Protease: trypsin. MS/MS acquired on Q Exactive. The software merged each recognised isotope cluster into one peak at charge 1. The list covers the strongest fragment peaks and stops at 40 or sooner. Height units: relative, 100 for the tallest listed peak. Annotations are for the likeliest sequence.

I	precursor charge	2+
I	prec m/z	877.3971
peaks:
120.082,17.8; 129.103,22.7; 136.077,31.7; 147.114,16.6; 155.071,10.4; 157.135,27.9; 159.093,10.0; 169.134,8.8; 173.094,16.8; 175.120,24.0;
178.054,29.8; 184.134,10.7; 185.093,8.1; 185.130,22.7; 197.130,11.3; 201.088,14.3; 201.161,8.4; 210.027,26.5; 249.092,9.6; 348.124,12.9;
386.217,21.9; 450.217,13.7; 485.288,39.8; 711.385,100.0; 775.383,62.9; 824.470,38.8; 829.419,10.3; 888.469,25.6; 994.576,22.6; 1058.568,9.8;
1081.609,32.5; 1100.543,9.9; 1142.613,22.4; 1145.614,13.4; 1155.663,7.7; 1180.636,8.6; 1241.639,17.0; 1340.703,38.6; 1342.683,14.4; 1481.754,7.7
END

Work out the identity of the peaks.
711.385 y6-CH4SO+ | 775.383 y6+ | 824.470 y7-CH4SO+ | 1081.609 y10-CH4SO+ | 888.469 y7+ | 175.120 y1+ | 994.576 y9-CH4SO+ | 386.217 y3-CH4SO+ | 1241.639 y11-CH4SO+ | 173.094 a2+ | 1342.683 y12-CH4SO+ | 201.088 b2+ | 450.217 y3+ | 1145.614 y10+ | 348.124 b3+ | 1058.568 y9+

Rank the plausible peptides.
AEM[+15.9949]TC[+57.0215]SGILPIDQM[+15.9949]R (very high)

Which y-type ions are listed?
y1, y3, y6, y7, y9 and y10.

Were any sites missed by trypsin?
Zero.

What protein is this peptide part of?
Large subunit GTPase 1 homolog (LSG1, Q9H089), residues 451 to 465.

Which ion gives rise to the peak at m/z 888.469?
The signal at m/z 888.469 is annotated y7+: the last 7 residues (LPIDQMR), charge 1+.